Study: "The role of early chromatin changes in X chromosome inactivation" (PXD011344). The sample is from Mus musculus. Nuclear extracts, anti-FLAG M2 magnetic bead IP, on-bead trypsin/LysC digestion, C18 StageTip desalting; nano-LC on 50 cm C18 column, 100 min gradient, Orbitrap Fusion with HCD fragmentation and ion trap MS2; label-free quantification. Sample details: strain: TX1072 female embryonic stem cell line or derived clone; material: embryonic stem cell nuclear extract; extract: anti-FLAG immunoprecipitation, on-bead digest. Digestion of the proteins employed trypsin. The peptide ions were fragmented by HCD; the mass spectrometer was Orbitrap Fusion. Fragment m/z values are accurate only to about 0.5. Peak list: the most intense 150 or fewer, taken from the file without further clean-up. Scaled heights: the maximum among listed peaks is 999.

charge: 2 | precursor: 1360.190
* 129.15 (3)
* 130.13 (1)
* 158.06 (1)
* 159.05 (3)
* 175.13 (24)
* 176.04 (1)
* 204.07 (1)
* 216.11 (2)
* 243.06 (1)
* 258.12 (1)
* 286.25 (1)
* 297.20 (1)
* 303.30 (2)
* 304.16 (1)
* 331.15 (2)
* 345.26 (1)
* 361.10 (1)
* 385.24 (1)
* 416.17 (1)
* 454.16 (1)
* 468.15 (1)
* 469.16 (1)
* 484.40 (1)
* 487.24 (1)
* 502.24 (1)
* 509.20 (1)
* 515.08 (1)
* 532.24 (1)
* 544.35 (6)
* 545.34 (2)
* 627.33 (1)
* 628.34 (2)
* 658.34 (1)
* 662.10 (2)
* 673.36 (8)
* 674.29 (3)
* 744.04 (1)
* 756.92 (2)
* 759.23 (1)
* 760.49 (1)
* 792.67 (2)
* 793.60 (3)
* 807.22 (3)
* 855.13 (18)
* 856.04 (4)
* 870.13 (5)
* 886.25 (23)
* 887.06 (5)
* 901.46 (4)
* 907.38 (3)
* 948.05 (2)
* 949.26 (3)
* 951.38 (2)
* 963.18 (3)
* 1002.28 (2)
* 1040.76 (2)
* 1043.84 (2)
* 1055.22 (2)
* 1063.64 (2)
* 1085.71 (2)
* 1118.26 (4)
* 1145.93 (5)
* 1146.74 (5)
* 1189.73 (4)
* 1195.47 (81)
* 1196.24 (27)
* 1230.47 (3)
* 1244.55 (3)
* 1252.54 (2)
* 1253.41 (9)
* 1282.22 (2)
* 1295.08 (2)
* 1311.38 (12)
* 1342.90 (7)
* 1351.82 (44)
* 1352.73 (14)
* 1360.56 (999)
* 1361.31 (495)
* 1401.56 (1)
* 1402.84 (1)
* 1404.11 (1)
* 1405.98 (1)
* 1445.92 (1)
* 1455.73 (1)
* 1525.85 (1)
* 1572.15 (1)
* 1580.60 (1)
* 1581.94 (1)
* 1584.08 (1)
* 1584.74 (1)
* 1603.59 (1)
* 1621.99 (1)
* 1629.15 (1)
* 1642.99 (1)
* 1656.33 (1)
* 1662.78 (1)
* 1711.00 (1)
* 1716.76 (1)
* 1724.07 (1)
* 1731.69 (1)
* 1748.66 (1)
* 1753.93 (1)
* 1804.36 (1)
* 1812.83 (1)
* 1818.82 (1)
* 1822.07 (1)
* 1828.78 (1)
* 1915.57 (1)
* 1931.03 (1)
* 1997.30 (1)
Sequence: SQDVGFWEGEVVRELSVEEQIKR, near certain
Formula: C119H187N33O40; Explained intensity: 9%; Bonds covered: 10 of 22; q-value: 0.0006; Protein: LIM domain and actin-binding protein 1 (Lima1, Q9ERG0); Protein's organism: Mus musculus; Neutral mass: 2718.365 Da
Explained peaks: 159.05 -> W immonium; 175.13 -> y1; 216.11 -> b2; 303.30 -> y2; 331.15 -> b3; 544.35 -> y4; 545.34 -> y4 13C; 673.36 -> y5; 674.29 -> y5 13C; 886.25 -> y15 2+; 901.46 -> y7; 949.26 -> b8; 1118.26 -> b10-NH3; 1145.93 -> y19 2+; 1195.47 -> y20 2+; 1230.47 -> y10; 1252.54 -> y21 2+